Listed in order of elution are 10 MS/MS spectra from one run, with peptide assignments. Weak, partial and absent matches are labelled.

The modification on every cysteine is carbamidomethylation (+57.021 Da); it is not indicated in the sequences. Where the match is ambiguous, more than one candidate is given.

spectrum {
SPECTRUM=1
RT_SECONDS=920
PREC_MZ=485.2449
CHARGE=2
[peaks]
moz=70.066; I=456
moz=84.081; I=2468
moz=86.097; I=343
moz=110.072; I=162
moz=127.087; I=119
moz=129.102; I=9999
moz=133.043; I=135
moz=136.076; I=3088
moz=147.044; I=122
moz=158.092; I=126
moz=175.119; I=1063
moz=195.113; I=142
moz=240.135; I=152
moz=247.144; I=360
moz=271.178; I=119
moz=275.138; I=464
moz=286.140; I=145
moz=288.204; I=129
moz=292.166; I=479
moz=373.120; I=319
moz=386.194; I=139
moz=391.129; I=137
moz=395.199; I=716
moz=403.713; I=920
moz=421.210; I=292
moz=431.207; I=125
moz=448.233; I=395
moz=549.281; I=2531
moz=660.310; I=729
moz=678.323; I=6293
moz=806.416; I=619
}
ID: YKETCLR
Match probability: 99%
Theoretical neutral mass: 968.4750 Da | Cleavages seen: 6 of 6 | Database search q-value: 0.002
Peak identities:
175.119 y1
288.204 y2
448.233 y3
549.281 y4
678.323 y5
806.416 y6
403.713 y6²⁺
292.166 b2
421.210 b3
158.092 y1-NH3
271.178 y2-NH3
431.207 y3-NH3
660.310 y5-H2O
395.199 y6-NH3²⁺
275.138 b2-NH3
373.120 internal ETC-H2O
391.129 internal ETC
84.081 K-NH3 immonium
86.097 L/I immonium
133.043 C(cam) immonium
136.076 Y immonium

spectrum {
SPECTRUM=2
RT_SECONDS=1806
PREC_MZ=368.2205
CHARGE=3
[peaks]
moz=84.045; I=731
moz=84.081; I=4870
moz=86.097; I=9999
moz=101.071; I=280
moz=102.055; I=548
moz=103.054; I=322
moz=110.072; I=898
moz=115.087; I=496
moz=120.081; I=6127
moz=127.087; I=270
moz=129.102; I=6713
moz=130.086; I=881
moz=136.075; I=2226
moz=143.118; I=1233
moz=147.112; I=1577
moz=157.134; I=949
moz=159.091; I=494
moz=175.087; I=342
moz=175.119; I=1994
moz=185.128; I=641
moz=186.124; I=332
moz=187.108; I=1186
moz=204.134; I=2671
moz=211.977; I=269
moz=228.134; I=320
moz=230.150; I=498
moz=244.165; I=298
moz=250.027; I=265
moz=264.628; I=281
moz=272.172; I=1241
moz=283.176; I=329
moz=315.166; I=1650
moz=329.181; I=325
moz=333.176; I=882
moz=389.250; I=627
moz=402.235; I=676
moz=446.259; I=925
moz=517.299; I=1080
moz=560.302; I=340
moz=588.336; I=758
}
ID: TKATIAALEGK
Match probability: 99%
Theoretical neutral mass: 1101.6394 Da | Cleavages seen: 8 of 10 | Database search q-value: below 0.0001
Peak identities:
147.112 y1
204.134 y2
333.176 y3
446.259 y4
517.299 y5
588.336 y6
230.150 b2
402.235 b4
129.102 y1-H2O
130.086 y1-NH3
186.124 y2-H2O
187.108 y2-NH3
315.166 y3-H2O
283.176 b3-H2O
157.134 internal IA-CO
185.128 internal IA
84.045 E-H2O immonium
84.081 K-NH3 immonium
86.097 L/I immonium
102.055 E immonium

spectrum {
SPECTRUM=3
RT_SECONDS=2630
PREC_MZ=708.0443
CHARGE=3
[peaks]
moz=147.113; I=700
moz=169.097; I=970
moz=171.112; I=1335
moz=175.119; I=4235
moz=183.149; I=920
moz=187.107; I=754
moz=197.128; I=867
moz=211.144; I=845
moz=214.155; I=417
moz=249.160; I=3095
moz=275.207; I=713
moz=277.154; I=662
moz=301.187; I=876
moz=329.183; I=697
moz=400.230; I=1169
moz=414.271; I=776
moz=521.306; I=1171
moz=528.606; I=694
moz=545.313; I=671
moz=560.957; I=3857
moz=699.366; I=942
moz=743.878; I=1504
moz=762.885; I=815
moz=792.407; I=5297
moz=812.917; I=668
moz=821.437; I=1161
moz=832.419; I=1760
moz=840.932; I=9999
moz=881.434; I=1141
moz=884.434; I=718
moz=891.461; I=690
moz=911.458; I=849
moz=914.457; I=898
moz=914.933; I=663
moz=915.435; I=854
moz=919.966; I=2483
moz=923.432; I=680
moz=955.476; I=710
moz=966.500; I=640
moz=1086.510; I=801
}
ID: GLLGTPPASQAYQPQGRPAGR
Match probability: 90%
Theoretical neutral mass: 2121.1079 Da | Cleavages seen: 8 of 20 | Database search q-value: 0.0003
Peak identities:
175.119 y1
400.230 y4
743.878 y14²⁺
792.407 y15²⁺
840.932 y16²⁺
891.461 y17²⁺
919.966 y18²⁺
171.112 b2
821.437 y8-NH3
832.419 y16-NH3²⁺
911.458 y18-NH3²⁺
521.306 b6-H2O
169.097 internal PA

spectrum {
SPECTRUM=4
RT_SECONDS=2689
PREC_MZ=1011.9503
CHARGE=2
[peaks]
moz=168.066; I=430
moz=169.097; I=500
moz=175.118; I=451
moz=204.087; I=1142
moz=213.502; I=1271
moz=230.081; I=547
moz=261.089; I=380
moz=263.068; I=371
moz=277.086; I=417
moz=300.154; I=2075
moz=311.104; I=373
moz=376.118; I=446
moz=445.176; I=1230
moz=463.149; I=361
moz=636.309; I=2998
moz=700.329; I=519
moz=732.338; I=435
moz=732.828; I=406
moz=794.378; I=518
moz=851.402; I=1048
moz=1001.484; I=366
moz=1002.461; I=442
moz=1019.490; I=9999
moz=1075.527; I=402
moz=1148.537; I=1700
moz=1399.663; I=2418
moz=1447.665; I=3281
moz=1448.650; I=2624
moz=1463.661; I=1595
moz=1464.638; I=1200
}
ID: IADMEPAM(ox)EPAGGTPYSNR
Match probability: 75%
Could also be: IADM(ox)EPAMEPAGGTPYSNR (confidence 15%)
Peak identities, taking the likeliest candidate:
175.118 y1
636.309 y5
794.378 y7
851.402 y8
1019.490 y10
1148.537 y11
1463.661 y14
732.338 y14²⁺
300.154 b3
1001.484 y10-H2O
1002.461 y10-NH3
1399.663 y14-CH4SO
700.329 y14-CH4SO²⁺
169.097 internal PA
261.089 internal ME
277.086 internal M(ox)E
376.118 internal DME
445.176 internal EPAM(ox)

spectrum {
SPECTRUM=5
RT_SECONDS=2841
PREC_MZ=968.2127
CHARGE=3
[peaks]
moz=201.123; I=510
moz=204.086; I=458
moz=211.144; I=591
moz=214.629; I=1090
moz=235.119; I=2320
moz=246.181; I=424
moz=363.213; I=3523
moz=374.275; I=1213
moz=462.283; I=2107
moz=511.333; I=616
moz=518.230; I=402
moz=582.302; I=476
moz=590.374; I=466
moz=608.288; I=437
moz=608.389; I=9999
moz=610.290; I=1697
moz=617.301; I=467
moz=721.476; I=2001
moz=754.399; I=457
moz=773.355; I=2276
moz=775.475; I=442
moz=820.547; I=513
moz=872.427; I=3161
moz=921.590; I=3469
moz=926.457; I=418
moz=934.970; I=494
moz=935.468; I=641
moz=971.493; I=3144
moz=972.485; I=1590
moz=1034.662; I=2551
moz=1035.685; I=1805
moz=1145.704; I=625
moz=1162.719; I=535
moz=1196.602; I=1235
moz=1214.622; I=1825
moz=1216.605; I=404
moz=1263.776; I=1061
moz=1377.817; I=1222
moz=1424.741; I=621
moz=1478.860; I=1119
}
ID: VTAGGSHYVVKDPLTNTQITVIPHKVK
Match probability: 99%
Theoretical neutral mass: 2901.6076 Da | Cleavages seen: 18 of 26 | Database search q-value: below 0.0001
Peak identities:
246.181 y2
374.275 y3
511.333 y4
608.389 y5
721.476 y6
820.547 y7
921.590 y8
1034.662 y9
1162.719 y10
1263.776 y11
1377.817 y12
1478.860 y13
201.123 b2
610.290 b7
773.355 b8
872.427 b9
971.493 b10
1214.622 b12
1424.741 b14
934.970 b18²⁺
1145.704 y10-NH3
1196.602 b12-H2O
754.399 b15-H2O²⁺
926.457 b18-NH3²⁺
582.302 a7
211.144 internal PL
235.119 internal PH
363.213 internal PHK
462.283 internal PHKV
935.468 b18²⁺ isotope

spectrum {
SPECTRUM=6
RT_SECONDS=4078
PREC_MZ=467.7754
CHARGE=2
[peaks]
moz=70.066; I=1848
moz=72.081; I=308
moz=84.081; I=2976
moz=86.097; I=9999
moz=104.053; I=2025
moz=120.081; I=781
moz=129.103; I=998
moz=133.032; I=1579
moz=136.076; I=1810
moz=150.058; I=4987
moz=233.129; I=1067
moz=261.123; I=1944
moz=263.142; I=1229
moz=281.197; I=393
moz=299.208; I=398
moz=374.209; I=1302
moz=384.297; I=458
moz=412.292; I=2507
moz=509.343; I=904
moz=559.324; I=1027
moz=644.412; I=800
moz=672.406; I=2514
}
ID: KAVIPYLM
Match probability: 99%
Theoretical neutral mass: 933.5358 Da | Cleavages seen: 5 of 7 | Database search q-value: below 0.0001
Peak identities:
150.058 y1
263.142 y2
299.208 b3
412.292 b4
509.343 b5
672.406 b6
281.197 b3-H2O
384.297 a4
644.412 a6
233.129 internal PY-CO
261.123 internal PY
374.209 internal IPY
70.066 P immonium
72.081 V immonium
84.081 K-NH3 immonium
86.097 L/I immonium
104.053 M immonium
136.076 Y immonium

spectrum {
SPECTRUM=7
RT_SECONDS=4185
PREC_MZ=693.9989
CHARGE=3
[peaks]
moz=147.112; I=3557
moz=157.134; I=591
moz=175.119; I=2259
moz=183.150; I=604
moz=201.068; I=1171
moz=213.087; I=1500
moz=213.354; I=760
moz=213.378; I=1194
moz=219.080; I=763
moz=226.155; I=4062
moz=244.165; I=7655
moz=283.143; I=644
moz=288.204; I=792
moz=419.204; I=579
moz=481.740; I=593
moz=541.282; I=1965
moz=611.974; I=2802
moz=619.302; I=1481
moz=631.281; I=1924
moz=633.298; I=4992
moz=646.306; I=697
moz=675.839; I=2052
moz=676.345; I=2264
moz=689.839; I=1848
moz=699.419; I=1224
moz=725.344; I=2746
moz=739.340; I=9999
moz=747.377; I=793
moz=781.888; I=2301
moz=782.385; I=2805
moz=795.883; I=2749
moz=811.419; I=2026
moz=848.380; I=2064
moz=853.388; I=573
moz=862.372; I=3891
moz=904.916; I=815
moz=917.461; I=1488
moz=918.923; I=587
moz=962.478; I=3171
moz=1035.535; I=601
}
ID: MDPDFRDFLERDGELPK
Match probability: 90%
Theoretical neutral mass: 2078.9731 Da | Cleavages seen: 5 of 16 | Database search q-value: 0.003
Peak identities:
147.112 y1
244.165 y2
811.419 y13²⁺
917.461 y15²⁺
611.974 y15³⁺
862.372 b14²⁺
226.155 y2-H2O
219.080 a2
419.204 internal DFR
631.281 internal PDFRD

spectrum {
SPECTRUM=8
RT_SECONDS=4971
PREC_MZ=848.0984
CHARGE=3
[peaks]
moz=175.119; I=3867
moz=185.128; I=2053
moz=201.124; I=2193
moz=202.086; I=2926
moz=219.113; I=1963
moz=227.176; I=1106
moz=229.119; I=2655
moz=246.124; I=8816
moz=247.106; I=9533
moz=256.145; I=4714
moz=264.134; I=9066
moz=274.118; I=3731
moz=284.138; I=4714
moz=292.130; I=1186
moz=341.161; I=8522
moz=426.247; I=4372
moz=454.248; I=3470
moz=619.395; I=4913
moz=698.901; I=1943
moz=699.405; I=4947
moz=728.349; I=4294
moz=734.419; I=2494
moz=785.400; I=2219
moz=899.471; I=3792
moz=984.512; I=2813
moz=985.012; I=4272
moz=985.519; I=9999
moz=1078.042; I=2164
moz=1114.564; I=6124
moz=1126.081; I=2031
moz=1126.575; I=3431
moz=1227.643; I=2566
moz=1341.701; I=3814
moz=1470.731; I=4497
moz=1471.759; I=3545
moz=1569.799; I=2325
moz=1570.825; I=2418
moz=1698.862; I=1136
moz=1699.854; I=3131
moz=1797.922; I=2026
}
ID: QYPWGIVEVENLEHNDFLALR
Match probability: 99%
Theoretical neutral mass: 2541.2652 Da | Cleavages seen: 13 of 20 | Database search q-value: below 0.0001
Peak identities:
175.119 y1
619.395 y5
734.419 y6
985.519 y8
1114.564 y9
1227.643 y10
1341.701 y11
1470.731 y12
1569.799 y13
785.400 y13²⁺
1698.862 y14
1797.922 y15
899.471 y15²⁺
984.512 y17²⁺
1126.081 y19²⁺
292.130 b2
274.118 b2-H2O
728.349 b6-NH3
264.134 a2
185.128 internal LA
201.124 internal VE-CO
229.119 internal VE
256.145 internal PW-CO
284.138 internal PW
341.161 internal PWG
454.248 internal PWGI
985.012 y17²⁺ isotope
1126.575 y19²⁺ isotope

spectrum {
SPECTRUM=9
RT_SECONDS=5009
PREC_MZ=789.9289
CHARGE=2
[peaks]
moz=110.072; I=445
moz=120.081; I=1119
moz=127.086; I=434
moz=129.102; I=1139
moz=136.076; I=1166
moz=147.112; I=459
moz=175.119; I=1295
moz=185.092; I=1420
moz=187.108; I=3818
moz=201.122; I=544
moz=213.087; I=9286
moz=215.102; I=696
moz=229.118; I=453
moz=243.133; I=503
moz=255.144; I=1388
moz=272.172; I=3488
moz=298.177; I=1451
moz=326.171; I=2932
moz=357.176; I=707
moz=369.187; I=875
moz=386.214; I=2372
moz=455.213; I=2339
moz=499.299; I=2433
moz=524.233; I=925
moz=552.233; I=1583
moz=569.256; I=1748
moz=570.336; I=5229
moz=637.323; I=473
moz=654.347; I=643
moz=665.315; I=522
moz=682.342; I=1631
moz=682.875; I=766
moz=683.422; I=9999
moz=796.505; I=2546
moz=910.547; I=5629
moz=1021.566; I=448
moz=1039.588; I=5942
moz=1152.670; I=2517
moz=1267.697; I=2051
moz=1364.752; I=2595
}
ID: DVPDIENILALNPR
Match probability: 99%
Theoretical neutral mass: 1577.8413 Da | Cleavages seen: 12 of 13 | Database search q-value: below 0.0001
Peak identities:
175.119 y1
272.172 y2
386.214 y3
499.299 y4
570.336 y5
683.422 y6
796.505 y7
910.547 y8
1039.588 y9
1152.670 y10
1267.697 y11
1364.752 y12
682.875 y12²⁺
215.102 b2
255.144 y2-NH3
369.187 y3-NH3
1021.566 y9-H2O
187.108 a2
185.092 internal PD-CO
201.122 internal DI-CO
213.087 internal PD
229.118 internal DI
243.133 internal IE
326.171 internal PDI
357.176 internal IEN
455.213 internal PDIE
569.256 internal PDIEN
682.342 internal PDIENI

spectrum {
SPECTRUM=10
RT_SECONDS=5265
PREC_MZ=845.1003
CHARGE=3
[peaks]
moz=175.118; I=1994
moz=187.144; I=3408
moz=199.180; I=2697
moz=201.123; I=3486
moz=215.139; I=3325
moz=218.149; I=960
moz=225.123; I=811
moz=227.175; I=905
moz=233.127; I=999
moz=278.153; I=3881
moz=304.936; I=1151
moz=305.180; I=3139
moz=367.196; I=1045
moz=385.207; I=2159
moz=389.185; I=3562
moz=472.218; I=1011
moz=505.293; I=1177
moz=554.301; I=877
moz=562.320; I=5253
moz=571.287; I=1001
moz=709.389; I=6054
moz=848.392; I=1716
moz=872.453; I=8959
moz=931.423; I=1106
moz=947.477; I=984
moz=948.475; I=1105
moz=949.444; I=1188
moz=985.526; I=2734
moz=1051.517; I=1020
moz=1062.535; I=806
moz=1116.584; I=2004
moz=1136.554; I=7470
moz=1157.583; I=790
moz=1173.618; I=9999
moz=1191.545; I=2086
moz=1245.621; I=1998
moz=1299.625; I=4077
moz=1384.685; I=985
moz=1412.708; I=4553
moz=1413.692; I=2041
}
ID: LLPYQTVSGDTLEMLYFGSLSAK
Match probability: 90%
Theoretical neutral mass: 2532.2822 Da | Cleavages seen: 10 of 22 | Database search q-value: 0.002
Peak identities:
218.149 y2
305.180 y3
505.293 y5
562.320 y6
709.389 y7
872.453 y8
985.526 y9
1116.584 y10
1245.621 y11
227.175 b2
201.123 y2-NH3
1157.583 b11-H2O
199.180 a2
389.185 internal PYQ

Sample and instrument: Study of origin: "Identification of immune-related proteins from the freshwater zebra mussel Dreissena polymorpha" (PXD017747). Sample species: Dreissena polymorpha. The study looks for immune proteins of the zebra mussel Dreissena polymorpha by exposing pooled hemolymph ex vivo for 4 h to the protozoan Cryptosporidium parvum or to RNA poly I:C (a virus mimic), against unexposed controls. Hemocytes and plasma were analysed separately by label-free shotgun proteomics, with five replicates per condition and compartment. The peptides come from proteins digested with trypsin. Spectra were acquired on Q Exactive HF.